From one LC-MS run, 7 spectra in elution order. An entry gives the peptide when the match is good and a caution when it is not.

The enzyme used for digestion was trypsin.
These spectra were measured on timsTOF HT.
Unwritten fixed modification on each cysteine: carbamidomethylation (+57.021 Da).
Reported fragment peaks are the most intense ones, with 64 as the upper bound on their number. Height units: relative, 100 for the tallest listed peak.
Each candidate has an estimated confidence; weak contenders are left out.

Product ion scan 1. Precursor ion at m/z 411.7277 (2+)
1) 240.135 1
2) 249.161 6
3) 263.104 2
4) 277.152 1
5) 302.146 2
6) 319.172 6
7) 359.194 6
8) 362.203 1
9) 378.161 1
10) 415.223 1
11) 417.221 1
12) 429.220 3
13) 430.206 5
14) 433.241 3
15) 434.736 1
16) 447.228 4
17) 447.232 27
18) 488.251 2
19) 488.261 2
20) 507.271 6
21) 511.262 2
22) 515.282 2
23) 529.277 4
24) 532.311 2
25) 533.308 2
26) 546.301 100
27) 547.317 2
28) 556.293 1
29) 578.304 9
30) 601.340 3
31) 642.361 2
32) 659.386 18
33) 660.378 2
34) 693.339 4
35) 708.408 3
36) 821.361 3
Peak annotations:
- y3 +SGR, 319.172
- y4 +Q, 447.232
- y5 +V, 546.301
- y6 +I, 659.386
- b2 +YI, 277.152
- y3-NH3, 302.146
- y4-H2O, 429.220
- y4-NH3, 430.206
- y5-NH3, 529.277
- y6-NH3, 642.361
- a2, 249.161
ID: YIVQSGR
Conf.: highly likely
Calculated mass: 821.4396 Da | Cleavages seen: 4 of 6 | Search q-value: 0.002 | Order not shown by the fragments: S5-R7

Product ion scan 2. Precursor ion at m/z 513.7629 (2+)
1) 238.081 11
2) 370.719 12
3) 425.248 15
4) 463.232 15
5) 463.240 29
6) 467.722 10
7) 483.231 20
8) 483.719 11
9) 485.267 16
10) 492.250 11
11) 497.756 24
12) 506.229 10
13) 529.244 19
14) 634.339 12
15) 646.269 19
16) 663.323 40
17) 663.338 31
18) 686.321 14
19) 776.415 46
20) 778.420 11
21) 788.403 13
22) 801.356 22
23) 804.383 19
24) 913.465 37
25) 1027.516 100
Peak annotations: no ion series assigned
ID: unassigned

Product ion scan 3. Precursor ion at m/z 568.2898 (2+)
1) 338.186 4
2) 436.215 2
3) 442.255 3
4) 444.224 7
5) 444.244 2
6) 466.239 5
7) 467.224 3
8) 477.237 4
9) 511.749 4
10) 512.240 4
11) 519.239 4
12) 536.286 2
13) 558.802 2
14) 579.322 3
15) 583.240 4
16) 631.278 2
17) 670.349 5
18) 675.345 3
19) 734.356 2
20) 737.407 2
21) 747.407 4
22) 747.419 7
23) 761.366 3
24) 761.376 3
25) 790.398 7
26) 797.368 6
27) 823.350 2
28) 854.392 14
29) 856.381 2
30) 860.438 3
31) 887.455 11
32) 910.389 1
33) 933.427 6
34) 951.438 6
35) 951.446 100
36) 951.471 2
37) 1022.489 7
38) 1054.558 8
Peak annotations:
- y2 +YR, 338.186
- y3 +Q, 466.239
- y8, 951.446
- y9 +A, 1022.489
- y9++, 511.749
- b5, 444.244
- b7 +PE, 670.349
- y8-H2O, 933.427
- y8-H2O++, 467.224
ID: LAGTTPEQYR
Conf.: less likely

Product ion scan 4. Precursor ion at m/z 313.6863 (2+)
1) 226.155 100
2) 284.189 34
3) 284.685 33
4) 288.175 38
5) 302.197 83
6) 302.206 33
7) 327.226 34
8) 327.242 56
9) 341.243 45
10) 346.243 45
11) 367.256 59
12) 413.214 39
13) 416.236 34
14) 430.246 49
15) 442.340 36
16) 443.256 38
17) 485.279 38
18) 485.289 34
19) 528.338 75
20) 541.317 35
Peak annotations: no ion series assigned
ID: no reliable match

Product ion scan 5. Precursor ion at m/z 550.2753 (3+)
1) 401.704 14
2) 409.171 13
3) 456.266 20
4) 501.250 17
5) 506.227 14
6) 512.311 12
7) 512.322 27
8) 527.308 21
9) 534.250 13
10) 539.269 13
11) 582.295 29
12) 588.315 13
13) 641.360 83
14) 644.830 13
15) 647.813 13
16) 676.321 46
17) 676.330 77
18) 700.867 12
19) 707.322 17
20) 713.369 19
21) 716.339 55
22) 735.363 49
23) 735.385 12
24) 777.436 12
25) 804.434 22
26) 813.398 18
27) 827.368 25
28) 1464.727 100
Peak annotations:
- y4, 409.171
- y5 +P, 506.227
- y7 +TK, 735.363
- b3 +RWL, 456.266
- b4 +A, 527.308
- b5 +N, 641.360
- b7 +GD, 813.398
ID: RWLANGDTTKPFGGE
Conf.: almost certain
Calculated mass: 1647.8005 Da | Cleavages seen: 7 of 14 | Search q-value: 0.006 | Protein match: Uncharacterized protein (A0A6M4B9T0) | Order not shown by the fragments: R1-L3, G6-D7, T9-K10, F12-E15

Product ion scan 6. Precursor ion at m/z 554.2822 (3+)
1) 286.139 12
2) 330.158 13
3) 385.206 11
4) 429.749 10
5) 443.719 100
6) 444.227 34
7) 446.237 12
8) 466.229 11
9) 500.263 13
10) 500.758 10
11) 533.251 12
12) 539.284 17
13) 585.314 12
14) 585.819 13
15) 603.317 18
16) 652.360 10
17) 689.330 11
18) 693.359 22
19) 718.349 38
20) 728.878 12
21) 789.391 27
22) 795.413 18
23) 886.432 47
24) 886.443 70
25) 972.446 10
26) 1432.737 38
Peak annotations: no ion series assigned
ID: no confident match

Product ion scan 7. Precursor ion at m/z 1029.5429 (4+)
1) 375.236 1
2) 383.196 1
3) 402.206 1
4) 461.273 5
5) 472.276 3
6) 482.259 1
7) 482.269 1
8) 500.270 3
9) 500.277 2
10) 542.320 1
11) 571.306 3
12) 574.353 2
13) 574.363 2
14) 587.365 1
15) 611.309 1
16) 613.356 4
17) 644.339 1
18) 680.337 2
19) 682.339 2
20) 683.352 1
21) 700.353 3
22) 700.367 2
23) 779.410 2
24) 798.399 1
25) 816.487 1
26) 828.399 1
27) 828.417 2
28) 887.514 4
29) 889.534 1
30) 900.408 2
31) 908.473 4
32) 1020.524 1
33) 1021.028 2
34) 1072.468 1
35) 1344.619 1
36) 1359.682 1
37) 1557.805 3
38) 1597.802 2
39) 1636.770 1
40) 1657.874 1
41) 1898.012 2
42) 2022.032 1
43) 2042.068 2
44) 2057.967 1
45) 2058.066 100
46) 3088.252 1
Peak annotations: no ion series assigned
ID: none found